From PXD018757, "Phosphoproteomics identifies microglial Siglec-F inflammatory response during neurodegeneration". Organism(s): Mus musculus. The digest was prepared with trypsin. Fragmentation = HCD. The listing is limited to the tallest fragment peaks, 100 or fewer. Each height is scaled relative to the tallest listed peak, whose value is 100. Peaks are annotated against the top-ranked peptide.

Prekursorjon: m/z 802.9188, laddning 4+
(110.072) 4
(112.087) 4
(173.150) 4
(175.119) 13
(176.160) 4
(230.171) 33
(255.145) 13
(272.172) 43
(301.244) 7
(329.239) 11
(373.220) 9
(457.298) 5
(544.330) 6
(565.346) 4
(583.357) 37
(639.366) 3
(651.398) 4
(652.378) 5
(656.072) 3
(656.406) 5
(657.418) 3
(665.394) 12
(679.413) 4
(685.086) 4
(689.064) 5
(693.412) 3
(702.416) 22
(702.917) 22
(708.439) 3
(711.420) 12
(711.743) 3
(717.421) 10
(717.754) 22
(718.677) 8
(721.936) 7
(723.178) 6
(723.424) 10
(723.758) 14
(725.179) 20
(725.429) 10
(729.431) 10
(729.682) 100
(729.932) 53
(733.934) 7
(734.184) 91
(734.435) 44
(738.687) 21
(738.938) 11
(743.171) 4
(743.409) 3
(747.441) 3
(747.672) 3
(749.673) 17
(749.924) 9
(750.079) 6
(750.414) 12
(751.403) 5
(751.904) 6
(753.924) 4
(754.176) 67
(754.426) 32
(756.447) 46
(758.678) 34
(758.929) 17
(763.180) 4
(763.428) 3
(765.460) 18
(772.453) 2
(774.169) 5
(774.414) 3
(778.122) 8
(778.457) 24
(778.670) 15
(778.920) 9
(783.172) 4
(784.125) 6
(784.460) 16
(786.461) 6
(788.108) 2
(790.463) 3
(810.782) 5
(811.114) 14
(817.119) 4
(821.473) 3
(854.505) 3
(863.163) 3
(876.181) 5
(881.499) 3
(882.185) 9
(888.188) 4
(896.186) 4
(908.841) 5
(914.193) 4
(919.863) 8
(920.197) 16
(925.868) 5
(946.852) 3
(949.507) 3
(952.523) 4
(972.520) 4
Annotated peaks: y1 +R at 175.119 | y2 +P at 272.172 | y3 +T at 373.220 | y5 +PL at 583.357 | b1 +[TMT6plex]-V at 329.239 | b2 +Q at 457.298 | b3 +S at 544.330 | b4 +L at 657.418 | b5 +E at 786.461 | b7 +GE at 972.520 | b8++ +K[TMT6plex] at 665.394 | b9++ +L at 721.936 | y2-NH3 at 255.145 | y5-H2O at 565.346 | y6-H3PO4 at 652.378 | y7-H3PO4 at 765.460 | y11-H3PO4++ at 751.403 | b10-H3PO4++ at 756.447 | a1 at 301.244 | imm(R-NH3) at 112.087 | tag ion at 230.171 | y11-H3PO4++ 13C at 751.904
Leading candidate: [TMT6plex]-VQSLEGEK[TMT6plex]LS[Phospho]PK[TMT6plex]S[Phospho]DIS[Phospho]PLTPR - very high
Elemental formula: C123[13C]12H232N30[15N]3O49P3
Error: +8.0 ppm
Protein: Microtubule-associated protein 1B (Map1b, P14873)
Residues: 1766-1786
Organism: Mus musculus